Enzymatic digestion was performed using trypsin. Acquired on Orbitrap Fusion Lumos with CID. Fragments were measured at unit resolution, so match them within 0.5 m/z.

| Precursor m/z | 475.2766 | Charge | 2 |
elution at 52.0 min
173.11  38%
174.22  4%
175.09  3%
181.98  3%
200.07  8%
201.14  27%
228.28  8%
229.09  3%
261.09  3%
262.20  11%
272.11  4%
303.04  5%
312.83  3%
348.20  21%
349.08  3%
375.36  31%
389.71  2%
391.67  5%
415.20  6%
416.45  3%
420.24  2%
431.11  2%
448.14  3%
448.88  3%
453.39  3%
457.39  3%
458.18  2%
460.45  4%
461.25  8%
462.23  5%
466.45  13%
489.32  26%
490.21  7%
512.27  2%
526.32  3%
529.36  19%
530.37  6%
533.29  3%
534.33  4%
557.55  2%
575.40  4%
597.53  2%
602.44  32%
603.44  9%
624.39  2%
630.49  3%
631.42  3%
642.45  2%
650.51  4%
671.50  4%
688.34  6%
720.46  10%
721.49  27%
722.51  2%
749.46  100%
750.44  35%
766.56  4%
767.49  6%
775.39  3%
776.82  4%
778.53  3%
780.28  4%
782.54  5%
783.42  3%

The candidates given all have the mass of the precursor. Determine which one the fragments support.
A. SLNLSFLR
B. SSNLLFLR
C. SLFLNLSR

Chosen: C (SLFLNLSR). Tally of matched b and y ions: 5 for A, 2 for B and 12 for C.

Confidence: confident, 99%
Peak identities: 173.11 = a2+ | 201.14 = b2+ | 262.20 = y2+ | 348.20 = b3+ | 375.36 = y3+ or y6++ | 461.25 = b4+ | 466.45 = prec-H2O++ | 489.32 = y4+ | 490.21 = y4+ 13C | 575.40 = b5+ | 602.44 = y5+ | 603.44 = y5+ 13C | 671.50 = b6-NH3+ | 688.34 = b6+ | 749.46 = y6+ | 750.44 = y6+ 13C | 775.39 = b7+